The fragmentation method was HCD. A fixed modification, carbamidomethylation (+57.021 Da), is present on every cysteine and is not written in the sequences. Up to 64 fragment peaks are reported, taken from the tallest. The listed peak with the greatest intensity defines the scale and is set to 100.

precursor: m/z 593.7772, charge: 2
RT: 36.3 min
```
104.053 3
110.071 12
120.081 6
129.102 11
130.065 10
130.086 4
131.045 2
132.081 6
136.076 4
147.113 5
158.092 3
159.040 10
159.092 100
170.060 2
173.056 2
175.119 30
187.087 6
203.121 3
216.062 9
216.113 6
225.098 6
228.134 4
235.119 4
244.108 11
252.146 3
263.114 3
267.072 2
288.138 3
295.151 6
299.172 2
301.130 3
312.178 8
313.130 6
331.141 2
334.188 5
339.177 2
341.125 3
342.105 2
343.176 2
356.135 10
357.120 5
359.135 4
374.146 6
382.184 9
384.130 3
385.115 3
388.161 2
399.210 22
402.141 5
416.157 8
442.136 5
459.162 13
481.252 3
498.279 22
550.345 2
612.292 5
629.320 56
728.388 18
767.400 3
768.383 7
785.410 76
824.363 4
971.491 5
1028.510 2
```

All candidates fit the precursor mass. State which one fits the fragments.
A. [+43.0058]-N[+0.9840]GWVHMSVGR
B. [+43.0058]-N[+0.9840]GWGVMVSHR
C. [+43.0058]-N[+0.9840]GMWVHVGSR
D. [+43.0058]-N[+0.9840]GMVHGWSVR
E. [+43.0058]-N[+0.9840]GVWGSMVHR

B fits best. Number of matched b and y ions: 7 for A, 13 for B, 5 for C, 5 for D and 7 for E.

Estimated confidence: 0.99
Ions assigned:
M immonium 104.053
H immonium 110.071
a1 131.045
y1-NH3 158.092
b1 159.040
W immonium 159.092
y1 175.119
b2 216.062
GW-CO internal 216.113
SH internal 225.098
GW internal 244.108
GVM internal 288.138
y2-NH3 295.151
GWG internal 301.130
y2 312.178
WGV internal 343.176
a3 374.146
y3-NH3 382.184
b3-H2O 384.130
b3-NH3 385.115
y3 399.210
b3 402.141
b4-NH3 442.136
b4 459.162
y4-NH3 481.252
y4 498.279
y5-NH3 612.292
y5 629.320
y6 728.388
y7-H2O 767.400
y7-NH3 768.383
y7 785.410
y8 971.491
y9 1028.510